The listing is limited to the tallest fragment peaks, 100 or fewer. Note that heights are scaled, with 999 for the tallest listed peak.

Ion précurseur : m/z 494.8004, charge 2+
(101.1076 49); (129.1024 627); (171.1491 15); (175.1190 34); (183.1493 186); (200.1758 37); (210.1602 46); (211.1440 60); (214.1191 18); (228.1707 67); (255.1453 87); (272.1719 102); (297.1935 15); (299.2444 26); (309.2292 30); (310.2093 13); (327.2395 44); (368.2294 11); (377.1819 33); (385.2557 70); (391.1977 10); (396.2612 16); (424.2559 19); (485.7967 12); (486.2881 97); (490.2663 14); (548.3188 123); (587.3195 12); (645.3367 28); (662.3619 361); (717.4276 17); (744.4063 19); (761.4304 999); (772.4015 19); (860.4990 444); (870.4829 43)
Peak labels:
761.4304 y_6
860.4990 y_7
662.3619 y_5
548.3188 y_4
272.1719 y_2
486.2881 parent-NH3++
255.1453 y_2-NH3
385.2557 y_3
228.1707 b_2
211.1440 b_2-NH3
101.1076 a_1
210.1602 b_2-H2O
327.2395 b_3
200.1758 a_2
175.1190 y_1
377.1819 int(VNY)
309.2292 b_3-H2O
645.3367 y_5-NH3
299.2444 a_3
424.2559 b_4-NH3
744.4063 y_6-NH3
214.1191 int(VN)
717.4276 b_6
490.2663 int(VNYL)
310.2093 b_3-NH3
485.7967 parent-H2O++
587.3195 b_5-NH3
368.2294 y_3-NH3
391.1977 int(NYL)
Assignment: KVVNYLPR
ID confidence: secure, 99%
Modified residues: none
Theoretical neutral mass: 987.5866 Da
Precursor error: -0.3 ppm
Explained intensity: 76%
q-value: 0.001
Protein match: Lipopolysaccharide-responsive and beige-like anchor protein (Lrba, Q9ESE1)
Order taken from the database: none

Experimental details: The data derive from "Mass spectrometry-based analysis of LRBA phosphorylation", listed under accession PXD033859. The sample was taken from Mus musculus. Sample details: strain: HEK293T; extract: trypsin digest. Proteins were proteolysed with trypsin. Spectra from Orbitrap Fusion Lumos.